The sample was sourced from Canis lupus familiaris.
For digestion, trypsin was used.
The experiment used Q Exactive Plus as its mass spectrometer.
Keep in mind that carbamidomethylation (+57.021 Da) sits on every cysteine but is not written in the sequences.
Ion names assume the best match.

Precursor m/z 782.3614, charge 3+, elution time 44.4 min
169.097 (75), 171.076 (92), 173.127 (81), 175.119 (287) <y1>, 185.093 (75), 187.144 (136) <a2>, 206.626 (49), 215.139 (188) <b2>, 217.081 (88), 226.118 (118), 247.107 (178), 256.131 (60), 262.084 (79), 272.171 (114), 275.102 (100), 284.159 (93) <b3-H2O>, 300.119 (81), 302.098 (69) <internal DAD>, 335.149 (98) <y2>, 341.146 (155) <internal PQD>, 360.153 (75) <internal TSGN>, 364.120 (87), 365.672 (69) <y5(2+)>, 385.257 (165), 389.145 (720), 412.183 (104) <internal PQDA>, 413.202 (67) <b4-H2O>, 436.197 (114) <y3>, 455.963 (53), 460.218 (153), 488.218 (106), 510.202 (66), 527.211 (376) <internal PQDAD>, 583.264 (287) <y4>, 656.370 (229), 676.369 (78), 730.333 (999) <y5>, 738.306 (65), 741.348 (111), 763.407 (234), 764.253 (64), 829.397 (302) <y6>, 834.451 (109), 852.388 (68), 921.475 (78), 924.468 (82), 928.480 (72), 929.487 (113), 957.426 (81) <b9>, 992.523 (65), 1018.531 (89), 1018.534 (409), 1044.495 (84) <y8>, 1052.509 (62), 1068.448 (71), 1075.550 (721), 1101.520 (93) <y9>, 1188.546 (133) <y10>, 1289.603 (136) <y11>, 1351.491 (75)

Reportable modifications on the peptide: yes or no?
No.

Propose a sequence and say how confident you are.
- ITSEPQDADVTSGNTVFFTCR (99%)

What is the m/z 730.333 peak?
m/z 730.333, ion y5, the last 5 residues (FFTCR), charge 1+.

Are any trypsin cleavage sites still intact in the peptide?
No missed sites.

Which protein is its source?
Lactoperoxidase (PXDN, A0A8C0S4L1), residues 248 to 268; it is shared, with other genes numbering 3.

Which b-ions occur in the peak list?
b2 and b9.